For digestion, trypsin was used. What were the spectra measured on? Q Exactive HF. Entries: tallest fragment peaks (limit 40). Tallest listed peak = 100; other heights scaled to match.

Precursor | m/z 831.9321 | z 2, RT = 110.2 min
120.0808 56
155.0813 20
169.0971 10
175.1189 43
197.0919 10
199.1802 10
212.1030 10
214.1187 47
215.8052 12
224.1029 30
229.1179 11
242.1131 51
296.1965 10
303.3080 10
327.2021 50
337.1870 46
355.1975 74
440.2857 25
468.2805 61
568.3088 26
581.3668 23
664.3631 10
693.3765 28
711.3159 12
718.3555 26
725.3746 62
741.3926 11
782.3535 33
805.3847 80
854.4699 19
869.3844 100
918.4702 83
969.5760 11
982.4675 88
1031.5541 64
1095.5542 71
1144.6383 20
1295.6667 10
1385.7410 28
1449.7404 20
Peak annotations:
175.1189: y1
711.3159: y5
782.3535: y6
869.3844: y7
982.4675: y8
1095.5542: y9
1295.6667: y11
1449.7404: y13
725.3746: y13++
214.1187: b2
568.3088: b6
718.3555: y6-CH4SO
805.3847: y7-CH4SO
918.4702: y8-CH4SO
1031.5541: y9-CH4SO
1144.6383: y10-CH4SO
1385.7410: y13-CH4SO
693.3765: y13-CH4SO++
197.0919: b2-NH3
664.3631: b7-NH3
224.1029: internal PGS-H2O
242.1131: internal PGS
355.1975: internal PGSI
468.2805: internal PGSII
581.3668: internal PGSIIL
Leading candidate: VNPGSIILSAEM[Oxidation]M[Oxidation]LR (50%) or VNPGSLILSAEM[Oxidation]M[Oxidation]LR (50%)
Precursor neutral mass: 1661.850 Da